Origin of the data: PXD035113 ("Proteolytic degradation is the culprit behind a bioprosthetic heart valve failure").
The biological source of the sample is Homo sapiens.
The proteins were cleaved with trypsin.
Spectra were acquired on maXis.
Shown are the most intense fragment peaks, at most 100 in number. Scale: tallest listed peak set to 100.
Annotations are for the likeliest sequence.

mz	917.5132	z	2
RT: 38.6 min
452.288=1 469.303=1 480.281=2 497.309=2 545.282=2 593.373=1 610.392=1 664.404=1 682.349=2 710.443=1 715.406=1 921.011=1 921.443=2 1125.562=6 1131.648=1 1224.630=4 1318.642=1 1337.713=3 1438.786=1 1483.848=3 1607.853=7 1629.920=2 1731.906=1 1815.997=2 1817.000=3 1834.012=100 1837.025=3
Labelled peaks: b5-NH3 480.281; b5 497.309; y4 545.282; b6-NH3 593.373; b6 610.392; y5 682.349; y9 1125.562; y10 1224.630; y11 1337.713; y14 1607.853; parent 1834.012
Peptide: LLGNVLVC(+57.02)VLAHH(+57.02)FGK
Confidence: 35%
Precursor neutral mass: 1833.012 Da